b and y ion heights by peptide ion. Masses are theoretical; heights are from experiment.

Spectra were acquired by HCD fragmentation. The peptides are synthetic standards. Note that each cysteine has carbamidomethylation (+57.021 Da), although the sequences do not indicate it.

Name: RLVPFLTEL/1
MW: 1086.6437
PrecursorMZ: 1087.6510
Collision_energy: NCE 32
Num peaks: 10
270.192 19 b2
362.192 10 y3
369.261 66 b3
475.276 6 y4
613.382 19 b5
719.397 83 y6
726.466 16 b6
818.466 15 y7
827.514 24 b7
956.556 100 b8

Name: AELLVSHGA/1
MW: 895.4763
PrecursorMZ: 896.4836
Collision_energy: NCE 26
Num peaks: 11
284.135 71 y3
314.171 34 b3
371.167 100 y4
427.255 27 b4
470.236 42 y5
526.324 18 b5
583.320 14 y6
613.356 11 b6
696.404 21 y7
750.414 27 b7
807.436 30 b8

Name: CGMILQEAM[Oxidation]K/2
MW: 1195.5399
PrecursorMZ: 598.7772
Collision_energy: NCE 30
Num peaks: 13
147.113 10 y1
218.059 50 b2
294.148 9 y2
349.100 100 b3
365.185 11 y3
462.184 15 b4
494.228 14 y4
575.268 4 b5
622.286 20 y5
735.371 60 y6
848.455 37 y7
979.495 12 y8
1036.517 8 y9

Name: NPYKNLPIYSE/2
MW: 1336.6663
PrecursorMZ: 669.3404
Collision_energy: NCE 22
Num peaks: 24
148.060 19 y1
212.103 8 b2
235.092 100 y2
375.166 10 b3
398.156 71 y3
414.224 10 b7²⁺
470.766 16 b8²⁺
503.261 5 b4
511.240 3 y4
552.298 66 b9²⁺
563.793 6 y9²⁺
595.814 44 b10²⁺
608.293 68 y5
612.319 41 y10²⁺
617.304 4 b5
721.377 3 y6
730.388 50 b6
827.441 3 b7
835.420 2 y7
940.525 53 b8
963.515 9 y8
1103.588 34 b9
1126.578 7 y9
1190.620 3 b10

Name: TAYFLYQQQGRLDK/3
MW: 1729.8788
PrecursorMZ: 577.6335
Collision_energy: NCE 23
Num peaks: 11
147.113 2 y1
173.092 36 b2
336.155 11 b3
483.224 2 b4
486.765 3 y8²⁺
568.296 24 y9²⁺
596.308 1 b5
624.838 32 y10²⁺
698.373 47 y11²⁺
779.904 100 y12²⁺
815.423 8 y13²⁺

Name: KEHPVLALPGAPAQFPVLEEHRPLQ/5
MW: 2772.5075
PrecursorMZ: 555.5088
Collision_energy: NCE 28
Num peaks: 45
147.076 14 y1
260.160 3 y2
325.690 6 y5²⁺
348.206 2 b10³⁺
352.708 3 b6²⁺
357.213 7 y3
371.885 2 b11³⁺
388.227 17 b7²⁺
390.212 4 y6²⁺
395.204 5 b3
404.236 3 b12³⁺
406.559 5 y10³⁺
444.769 32 b8²⁺
454.733 2 y7²⁺
455.582 2 y11³⁺
492.257 5 b4
493.295 4 b9²⁺
511.275 9 y8²⁺
513.314 7 y4
521.806 48 b10²⁺
554.298 100 y14³⁺
557.324 55 b11²⁺
560.809 4 y9²⁺
591.325 5 b5
605.851 1 b12²⁺
609.336 77 y10²⁺
629.336 21 y17³⁺
641.369 5 b13²⁺
650.373 12 y5
667.030 15 y18³⁺
682.870 41 y11²⁺
704.409 4 b6
705.399 11 b14²⁺
746.899 27 y12²⁺
775.446 13 b7
779.416 8 y6
782.418 25 y13²⁺
830.944 35 y14²⁺
888.530 34 b8
908.458 10 y7
943.500 2 y17²⁺
1021.543 7 y8
1042.604 4 b10
1113.641 2 b11
1217.664 10 y10

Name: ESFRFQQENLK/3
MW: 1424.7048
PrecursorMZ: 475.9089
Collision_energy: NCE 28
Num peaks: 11
147.113 41 y1
217.082 5 b2
260.197 25 y2
374.240 34 y3
503.282 48 y4
531.788 52 y8²⁺
605.322 75 y9²⁺
631.341 100 y5
648.838 55 y10²⁺
759.400 11 y6
906.468 20 y7